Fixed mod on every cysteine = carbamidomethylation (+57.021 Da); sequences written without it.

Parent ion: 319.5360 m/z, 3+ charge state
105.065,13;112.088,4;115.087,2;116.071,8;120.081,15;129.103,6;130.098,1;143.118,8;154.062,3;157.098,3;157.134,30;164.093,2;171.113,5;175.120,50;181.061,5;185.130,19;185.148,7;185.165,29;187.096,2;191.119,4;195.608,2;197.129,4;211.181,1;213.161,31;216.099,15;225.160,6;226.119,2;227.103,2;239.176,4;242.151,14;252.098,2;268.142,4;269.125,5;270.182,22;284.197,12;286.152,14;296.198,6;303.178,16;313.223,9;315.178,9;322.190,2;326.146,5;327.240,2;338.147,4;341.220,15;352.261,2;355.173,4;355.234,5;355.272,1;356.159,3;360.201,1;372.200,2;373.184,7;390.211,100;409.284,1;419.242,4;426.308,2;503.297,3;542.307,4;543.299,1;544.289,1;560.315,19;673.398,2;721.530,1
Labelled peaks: y1 (175.120), y2 (303.178), y3 (390.211), y3 2+ (195.608), y4 (503.297), y5 (560.315), y6 (673.398), b2 (213.161), b3 (284.197), y2-NH3 (286.152), y3-H2O (372.200), y3-NH3 (373.184), y3-NH3 2+ (187.096), y5-H2O (542.307), a2 (185.165), internal IG-CO (143.118), internal LA-CO (157.134), internal IG (171.113), internal LA (185.130), internal SQ (216.099), internal AIG (242.151), internal LAIG (355.234), imm R-NH3 (112.088)
Best hit: VLAIGISQR
Assignment confidence: 0.99
Other contenders: none close
Modified residues: none
Precursor mass error: +4.9 ppm
Matched intensity: 67%
Cleavages seen: 7 of 8
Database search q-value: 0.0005
Order taken from the database: V1-L2

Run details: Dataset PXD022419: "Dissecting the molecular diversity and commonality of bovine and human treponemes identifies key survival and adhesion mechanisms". Sample details: organism: Treponema sp. T19; material: cell pellet. Proteins were digested with trypsin. Data acquired on Q Exactive.